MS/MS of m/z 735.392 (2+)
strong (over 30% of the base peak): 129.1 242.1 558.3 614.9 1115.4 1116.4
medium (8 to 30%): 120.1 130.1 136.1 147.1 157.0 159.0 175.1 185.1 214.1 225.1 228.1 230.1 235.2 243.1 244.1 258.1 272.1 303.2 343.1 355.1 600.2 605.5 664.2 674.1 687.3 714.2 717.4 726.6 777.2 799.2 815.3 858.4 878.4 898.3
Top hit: IQLPC[Carbamidomethyl]GGAEGGLVAK
Est. probability: 90%
Alternative assignments: n/a
Modified residues: carbamidomethylation on C5; Molecular formula: C63H108N18O20S; Calculated monoisotopic mass: 1468.7708 Da; Bond coverage: 4 of 14; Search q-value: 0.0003; Taxon: Drosophila melanogaster; Order not shown by the fragments: I1-Q2, P4-C5, G6-A14
What each peak is: 129.1 is y1-H2O, 147.1 is y1, 214.1 is a2, 225.1 is b2-NH3, 242.1 is b2, 355.1 is b3, 558.3 is y12++, 614.9 is y13++, 726.6 is p-H2O++, 858.4 is y10, 1115.4 is y12, 1116.4 is y12 iso1

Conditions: Species listed for the study: Drosophila melanogaster and Homo sapiens. Recorded for this sample: strain: S2. The enzyme used for digestion was trypsin. Spectrometer: Orbitrap Fusion. Expect fragment mass errors of up to 0.5 m/z.